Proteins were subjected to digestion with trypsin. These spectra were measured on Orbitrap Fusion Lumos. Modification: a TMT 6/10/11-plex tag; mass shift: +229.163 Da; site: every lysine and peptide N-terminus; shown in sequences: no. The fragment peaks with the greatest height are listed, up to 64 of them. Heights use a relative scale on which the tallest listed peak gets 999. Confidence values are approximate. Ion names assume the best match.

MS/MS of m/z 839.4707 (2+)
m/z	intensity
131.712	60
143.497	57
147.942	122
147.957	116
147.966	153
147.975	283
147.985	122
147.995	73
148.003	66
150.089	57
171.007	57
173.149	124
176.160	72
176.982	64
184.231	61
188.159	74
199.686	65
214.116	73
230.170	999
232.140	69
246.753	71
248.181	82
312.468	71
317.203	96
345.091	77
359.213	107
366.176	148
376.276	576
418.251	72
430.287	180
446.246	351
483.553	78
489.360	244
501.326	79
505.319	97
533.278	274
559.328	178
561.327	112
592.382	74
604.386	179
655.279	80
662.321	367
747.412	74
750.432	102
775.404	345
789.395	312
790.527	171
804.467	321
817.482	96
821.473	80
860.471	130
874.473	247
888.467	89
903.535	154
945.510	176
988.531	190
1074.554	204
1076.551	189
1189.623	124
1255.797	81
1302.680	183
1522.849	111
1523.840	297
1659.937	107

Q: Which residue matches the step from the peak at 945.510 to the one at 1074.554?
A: The gap equals 129.044 and corresponds to glutamate (E), which has a residue mass of 129.043.

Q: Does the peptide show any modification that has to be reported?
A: No.

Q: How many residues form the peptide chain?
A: It contains 11 residues.

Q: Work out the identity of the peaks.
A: y1 at 376.28, y2 at 505.32, y3 at 604.39, y5 at 804.47, y6 at 903.54, b1 at 317.20, b2 at 418.25, b3 at 533.28, b4 at 662.32, b5 at 775.40, b6 at 874.47, b7 at 945.51, b8 at 1074.55, a5 at 747.41, intact tag at 230.17

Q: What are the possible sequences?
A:
1) STDELVAEVEK	confident, 99%

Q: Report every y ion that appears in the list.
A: y1, y2, y3, y5 and y6.